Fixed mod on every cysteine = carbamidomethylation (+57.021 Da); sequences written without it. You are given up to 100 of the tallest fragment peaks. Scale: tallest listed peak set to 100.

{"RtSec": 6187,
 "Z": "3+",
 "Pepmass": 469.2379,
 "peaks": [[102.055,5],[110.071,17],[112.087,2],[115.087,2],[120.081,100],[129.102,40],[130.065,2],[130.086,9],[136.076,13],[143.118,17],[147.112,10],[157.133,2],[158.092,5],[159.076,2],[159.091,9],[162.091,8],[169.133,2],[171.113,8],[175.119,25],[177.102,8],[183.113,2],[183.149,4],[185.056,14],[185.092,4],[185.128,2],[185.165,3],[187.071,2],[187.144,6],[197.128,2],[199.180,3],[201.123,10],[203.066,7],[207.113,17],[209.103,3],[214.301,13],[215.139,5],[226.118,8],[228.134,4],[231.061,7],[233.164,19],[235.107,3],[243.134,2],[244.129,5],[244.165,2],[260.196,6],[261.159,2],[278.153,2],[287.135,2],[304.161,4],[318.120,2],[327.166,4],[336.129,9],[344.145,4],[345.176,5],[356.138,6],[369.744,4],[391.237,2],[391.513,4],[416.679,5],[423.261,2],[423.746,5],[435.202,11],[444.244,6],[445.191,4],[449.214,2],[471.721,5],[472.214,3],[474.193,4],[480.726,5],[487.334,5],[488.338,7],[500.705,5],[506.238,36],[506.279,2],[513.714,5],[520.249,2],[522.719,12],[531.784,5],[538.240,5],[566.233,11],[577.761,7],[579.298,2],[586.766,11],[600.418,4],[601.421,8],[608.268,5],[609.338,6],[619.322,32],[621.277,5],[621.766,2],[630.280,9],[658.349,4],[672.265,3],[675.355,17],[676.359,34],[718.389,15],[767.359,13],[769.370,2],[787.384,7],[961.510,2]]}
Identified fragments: y1 = 175.119 | y2 = 304.161 | y3 = 435.202 | y4 = 506.238 | y5 = 619.322 | y6 = 718.389 | y7²⁺ = 423.746 | y8 = 961.510 | y9²⁺ = 531.784 | b2 = 231.061 | b3 = 344.145 | b4 = 445.191 | b7 = 787.384 | y1-NH3 = 158.092 | y2-NH3 = 287.135 | b7-H2O = 769.370 | a2 = 203.066 | TDK-H2O internal = 327.166 | TDK internal = 345.176 | TDKV internal = 444.244 | immonium E = 102.055 | immonium R-NH3 = 112.087
What it could be:
1. DDITDKVIAMER (confident)
Share of listed intensity explained: 24% | Bond coverage: 10 of 11 | Measured neutral mass: 1404.692 Da

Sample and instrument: Recorded for this sample: organism: microbial mat metagenome (Epsilon- and Gammaproteobacteria); material: filamentous microbial biofilm; setting: shallow-water marine gas vent, about 3 m depth; extract: total protein, Laemmli buffer and urea, in-gel trypsin digest; method: label-free nanoLC-MS/MS, C18, Q Exactive HF, data-dependent acquisition. Enzyme used for proteolysis: trypsin.